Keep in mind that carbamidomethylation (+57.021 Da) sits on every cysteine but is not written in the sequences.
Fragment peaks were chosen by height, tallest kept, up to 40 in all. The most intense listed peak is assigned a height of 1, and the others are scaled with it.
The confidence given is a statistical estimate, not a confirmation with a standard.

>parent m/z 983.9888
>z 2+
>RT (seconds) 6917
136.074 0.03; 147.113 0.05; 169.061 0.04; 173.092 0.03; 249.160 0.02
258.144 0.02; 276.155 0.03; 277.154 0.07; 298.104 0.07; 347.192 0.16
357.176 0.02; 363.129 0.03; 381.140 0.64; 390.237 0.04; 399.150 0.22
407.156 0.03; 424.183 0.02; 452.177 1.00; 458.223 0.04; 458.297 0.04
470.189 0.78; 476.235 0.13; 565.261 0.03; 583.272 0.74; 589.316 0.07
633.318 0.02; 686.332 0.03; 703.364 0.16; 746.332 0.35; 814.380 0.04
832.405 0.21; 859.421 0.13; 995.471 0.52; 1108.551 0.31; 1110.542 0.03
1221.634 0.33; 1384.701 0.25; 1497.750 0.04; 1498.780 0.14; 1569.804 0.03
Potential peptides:
* AN[Ammonia-loss]ETALYLLYENLEAEK (moderate)
Precursor neutral mass: 1965.963 Da
Peak labels: 136.074 [immonium Y] | 147.113 [y1] | 169.061 [b2] | 173.092 [internal TA] | 249.160 [internal LY-CO] | 258.144 [y2-H2O] | 276.155 [y2] | 277.154 [internal LY] | 298.104 [b3] | 347.192 [y3] | 357.176 [internal ENL] | 381.140 [b4-H2O] | 390.237 [internal LYL] | 399.150 [b4] | 407.156 [internal YEN] | 452.177 [b5-H2O] | 458.223 [y4-H2O] | 470.189 [b5] | 476.235 [y4] | 565.261 [b6-H2O] | 583.272 [b6] | 589.316 [y5] | 686.332 [y6-NH3] | 703.364 [y6] | 746.332 [b7] | 832.405 [y7] | 859.421 [b8] | 995.471 [y8] | 1108.551 [y9] | 1221.634 [y10] | 1384.701 [y11]

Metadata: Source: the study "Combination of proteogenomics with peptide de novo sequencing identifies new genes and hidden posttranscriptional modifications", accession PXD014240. Sample origin: Sordaria macrospora. Mycelium ground in liquid nitrogen, buffer extraction, ethanol precipitation, trypsin or GluC digestion; fractionated peptides on Ultimate 3000 nanoLC with Q Exactive HF, or unfractionated on Orbitrap Fusion Lumos for label-free quantification and PRM; PEAKS searches. The sample: strain: R19027 (wild type); genotype: wild type; genome: PRJNA391581; material: mycelium; time: 7 days; medium: BMM liquid medium; method: trypsin digestion, pH 8. Proteolytic enzyme: trypsin.